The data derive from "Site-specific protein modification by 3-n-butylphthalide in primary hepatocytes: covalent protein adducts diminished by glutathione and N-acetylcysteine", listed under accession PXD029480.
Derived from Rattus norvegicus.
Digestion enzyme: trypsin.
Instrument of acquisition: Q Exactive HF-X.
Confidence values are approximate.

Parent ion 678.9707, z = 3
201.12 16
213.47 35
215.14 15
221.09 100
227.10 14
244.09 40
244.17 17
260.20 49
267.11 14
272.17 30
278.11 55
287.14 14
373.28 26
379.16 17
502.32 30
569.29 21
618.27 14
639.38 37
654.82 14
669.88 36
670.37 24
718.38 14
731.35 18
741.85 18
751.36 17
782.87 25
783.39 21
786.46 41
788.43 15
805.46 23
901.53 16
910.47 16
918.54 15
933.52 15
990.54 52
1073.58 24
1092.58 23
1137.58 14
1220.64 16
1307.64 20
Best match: YGGEGAESM(+15.99)M(+15.99)GFFHELLK
Conf.: 0.99
Other possibilities: -
Calculated monoisotopic mass: 2033.8863 Da
Share of listed intensity explained: 55%
Bond coverage: 10 of 17
Organism: Rattus norvegicus
Order taken from the database: Y1-G2, E4-M9, L17-K18
Peak labels: 221.09 is b2, 244.09 is int. GGE, 260.20 is y2, 267.11 is int. HE, 278.11 is b3, 373.28 is y3, 502.32 is y4, 569.29 is y9^2+, 639.38 is y5, 741.85 is y12-H2O^2+, 786.46 is y6, 933.52 is y7, 990.54 is y8, 1073.58 is y9-CH4SO, 1137.58 is y9, 1307.64 is y11-CH4SO